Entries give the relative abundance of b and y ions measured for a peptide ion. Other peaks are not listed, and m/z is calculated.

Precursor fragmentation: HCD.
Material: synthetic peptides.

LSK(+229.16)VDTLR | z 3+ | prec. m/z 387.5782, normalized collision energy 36
1. 175.1190; 100 <y1>
2. 201.1234; 10 <b2>
3. 279.6943; 4 <b3 2+>
4. 288.2030; 12 <y2>
5. 329.2285; 1 <b4 2+>
6. 389.2507; 79 <y3>
7. 480.8056; 29 <y6 2+>
8. 504.2776; 53 <y4>
9. 524.3217; 73 <y7 2+>
10. 558.3813; 19 <b3>
11. 603.3461; 26 <y5>

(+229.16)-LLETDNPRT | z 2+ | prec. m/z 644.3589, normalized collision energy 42
1. 120.0655; 7 <y1>
2. 276.1666; 5 <y2>
3. 343.2543; 62 <b1>
4. 373.2194; 26 <y3>
5. 456.3383; 32 <b2>
6. 487.2623; 79 <y4>
7. 584.8298; 4 <b8 2+>
8. 585.3809; 43 <b3>
9. 602.2892; 14 <y5>
10. 686.4286; 13 <b4>
11. 703.3369; 18 <y6>
12. 801.4556; 100 <b5>
13. 832.3795; 13 <y7>
14. 915.4985; 34 <b6>
15. 945.4636; 18 <y8>

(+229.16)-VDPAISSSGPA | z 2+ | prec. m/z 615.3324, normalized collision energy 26
1. 187.1077; 100 <y2>
2. 244.1292; 37 <y3>
3. 329.2386; 3 <b1>
4. 331.1612; 8 <y4>
5. 418.1932; 8 <y5>
6. 444.2656; 15 <b2>
7. 505.2253; 9 <y6>
8. 612.3555; 21 <b4>
9. 725.4395; 35 <b5>
10. 812.4716; 13 <b6>
11. 899.5035; 11 <b7>
12. 986.5356; 16 <b8>
13. 1043.5570; 47 <b9>

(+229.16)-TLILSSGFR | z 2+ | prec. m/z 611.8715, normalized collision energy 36
1. 175.1190; 81 <y1>
2. 322.1874; 6 <y2>
3. 331.2179; 65 <b1>
4. 379.2088; 8 <y3>
5. 444.3019; 88 <b2>
6. 466.2408; 13 <y4>
7. 553.2729; 19 <y5>
8. 557.3860; 100 <b3>

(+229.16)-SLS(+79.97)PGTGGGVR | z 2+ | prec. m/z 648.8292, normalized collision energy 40
1. 175.1190; 76 <y1>
2. 317.2022; 66 <b1>
3. 430.2863; 23 <b2>
4. 445.2518; 16 <y5>
5. 546.2994; 13 <y6>
6. 603.3209; 7 <y7>
7. 700.3737; 100 <y8>

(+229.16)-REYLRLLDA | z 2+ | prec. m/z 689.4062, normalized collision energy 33
1. 386.2713; 4 <b1>
2. 474.2849; 6 <b5 2+>
3. 515.3139; 2 <b2>
4. 530.8269; 2 <b6 2+>
5. 587.3689; 5 <b7 2+>
6. 644.8824; 100 <b8 2+>
7. 863.4985; 2 <y7>
8. 992.5411; 2 <y8>

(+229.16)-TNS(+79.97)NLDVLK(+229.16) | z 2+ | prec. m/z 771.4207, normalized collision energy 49
1. 331.2179; 75 <b1>
2. 376.2757; 100 <y1>
3. 445.2608; 44 <b2>
4. 489.3598; 46 <y2>
5. 588.4282; 25 <y3>
6. 703.4551; 10 <y4>

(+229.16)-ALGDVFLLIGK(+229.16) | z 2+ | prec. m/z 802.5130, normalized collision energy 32
1. 301.2073; 43 <b1>
2. 376.2757; 21 <y1>
3. 414.2914; 35 <b2>
4. 433.2972; 90 <y2>
5. 471.3128; 11 <b3>
6. 546.3813; 54 <y3>
7. 586.3398; 100 <b4>
8. 659.4653; 44 <y4>
9. 685.4082; 40 <b5>
10. 772.5494; 28 <y5>
11. 832.4766; 43 <b6>
12. 919.6178; 38 <y6>
13. 945.5607; 51 <b7>
14. 1018.6862; 50 <y7>
15. 1058.6448; 50 <b8>
16. 1133.7131; 7 <y8>
17. 1171.7288; 34 <b9>
18. 1190.7346; 28 <y9>
19. 1228.7502; 7 <b10>
20. 1303.8187; 21 <y10>

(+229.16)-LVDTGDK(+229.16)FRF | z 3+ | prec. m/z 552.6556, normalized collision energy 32
1. 166.0863; 1 <y1>
2. 343.2543; 5 <b1>
3. 413.7605; 21 <y4 2+>
4. 442.3227; 3 <b2>
5. 469.2558; 1 <y3>
6. 471.2740; 2 <y5 2+>
7. 499.7847; 2 <y6 2+>
8. 550.3085; 100 <y7 2+>
9. 557.3496; 64 <b3>
10. 594.3555; 13 <b7 2+>
11. 607.8220; 2 <y8 2+>
12. 657.3562; 7 <y9 2+>
13. 667.8896; 7 <b8 2+>
14. 715.4188; 2 <b5>
15. 830.4457; 14 <b6>

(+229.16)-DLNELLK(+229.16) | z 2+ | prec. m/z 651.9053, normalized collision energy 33
1. 345.1971; 84 <b1>
2. 376.2757; 100 <y1>
3. 458.2812; 35 <b2>
4. 489.3598; 50 <y2>
5. 572.3242; 26 <b3>
6. 602.4438; 50 <y3>
7. 701.3668; 60 <b4>
8. 731.4865; 23 <y4>
9. 814.4508; 50 <b5>
10. 845.5294; 36 <y5>
11. 927.5349; 39 <b6>
12. 958.6135; 33 <y6>